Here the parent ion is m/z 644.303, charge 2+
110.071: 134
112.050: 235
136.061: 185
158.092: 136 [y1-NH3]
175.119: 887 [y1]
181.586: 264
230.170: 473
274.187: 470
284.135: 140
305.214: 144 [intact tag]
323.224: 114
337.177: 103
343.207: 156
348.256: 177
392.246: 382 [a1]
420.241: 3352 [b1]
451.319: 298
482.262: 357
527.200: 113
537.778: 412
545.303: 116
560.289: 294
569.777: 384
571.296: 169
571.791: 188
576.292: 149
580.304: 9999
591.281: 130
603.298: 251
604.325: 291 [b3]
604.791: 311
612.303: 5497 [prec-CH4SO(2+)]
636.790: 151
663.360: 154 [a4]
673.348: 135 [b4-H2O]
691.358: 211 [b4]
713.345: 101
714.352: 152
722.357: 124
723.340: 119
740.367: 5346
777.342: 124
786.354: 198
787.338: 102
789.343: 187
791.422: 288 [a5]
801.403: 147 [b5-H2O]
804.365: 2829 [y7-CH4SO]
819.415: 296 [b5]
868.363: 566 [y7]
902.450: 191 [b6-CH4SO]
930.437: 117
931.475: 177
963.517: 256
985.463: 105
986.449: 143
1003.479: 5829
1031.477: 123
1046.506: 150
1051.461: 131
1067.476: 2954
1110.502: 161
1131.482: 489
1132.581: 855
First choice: [+304.2071]-DPSSQM[+15.9949]M[+15.9949]R, 90%
Modifications: a TMTpro tag on the N-terminus, oxidation on M6 and oxidation on M7
Theoretical neutral mass: 1286.5920 Da
Cleavages seen: 5 of 7
Taxon: Mus musculus
Neutral mass: 1286.591 Da

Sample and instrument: This one is from Mus musculus. Recorded for this sample: material: chondrocytes; extract: total protein (unenriched); fraction: 01. Digestion was done with trypsin. Instrument for these spectra: Orbitrap Fusion Lumos.